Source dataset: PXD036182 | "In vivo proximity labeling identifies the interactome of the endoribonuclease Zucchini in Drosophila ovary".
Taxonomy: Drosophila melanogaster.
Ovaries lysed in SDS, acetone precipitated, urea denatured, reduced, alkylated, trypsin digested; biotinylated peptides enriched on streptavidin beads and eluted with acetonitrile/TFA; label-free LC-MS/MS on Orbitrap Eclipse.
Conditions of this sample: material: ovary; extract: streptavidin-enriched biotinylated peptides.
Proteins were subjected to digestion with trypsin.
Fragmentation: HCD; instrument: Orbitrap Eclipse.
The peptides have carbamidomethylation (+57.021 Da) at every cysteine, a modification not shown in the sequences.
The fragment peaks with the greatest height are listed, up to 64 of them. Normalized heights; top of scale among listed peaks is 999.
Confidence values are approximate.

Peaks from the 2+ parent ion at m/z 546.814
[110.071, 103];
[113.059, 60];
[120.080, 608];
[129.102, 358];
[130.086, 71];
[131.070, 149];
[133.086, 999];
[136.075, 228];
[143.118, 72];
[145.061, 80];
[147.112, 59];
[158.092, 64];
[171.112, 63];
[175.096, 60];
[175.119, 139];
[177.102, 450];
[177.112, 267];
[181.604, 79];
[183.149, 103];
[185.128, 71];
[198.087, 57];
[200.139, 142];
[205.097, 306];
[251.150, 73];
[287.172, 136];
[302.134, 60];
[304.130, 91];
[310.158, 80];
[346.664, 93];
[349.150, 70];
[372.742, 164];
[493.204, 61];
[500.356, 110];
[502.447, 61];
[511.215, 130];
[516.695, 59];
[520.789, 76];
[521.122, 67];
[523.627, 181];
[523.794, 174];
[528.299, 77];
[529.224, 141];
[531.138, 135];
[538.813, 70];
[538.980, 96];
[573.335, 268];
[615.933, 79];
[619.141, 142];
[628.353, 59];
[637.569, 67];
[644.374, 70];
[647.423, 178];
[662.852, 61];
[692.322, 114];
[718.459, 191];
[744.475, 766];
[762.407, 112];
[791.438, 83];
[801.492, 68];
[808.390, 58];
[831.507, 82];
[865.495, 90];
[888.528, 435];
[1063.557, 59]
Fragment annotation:
744.475  y6
120.080  immonium F
177.102  a2
888.528  y8
205.097  b2
647.423  y5
372.742  y6^2
175.119  y1
500.356  y4
831.507  y7
349.150  b4
158.092  y1-NH3
Proposed peptide: GFGSPFLIVR (confident)
Chemical formula: C53H81N13O12
Theoretical neutral mass: 1091.6128 Da
Bond coverage: 6 of 9
Protein match: Cytochrome c oxidase subunit 7C, mitochondrial (COX7C, Q7JW00)
Position in protein: 51-60
Protein's organism: Drosophila melanogaster
Measured neutral mass: 1091.613 Da
Specificity: one end was not made by the enzyme
Order taken from the database: G1-F2, L7-V9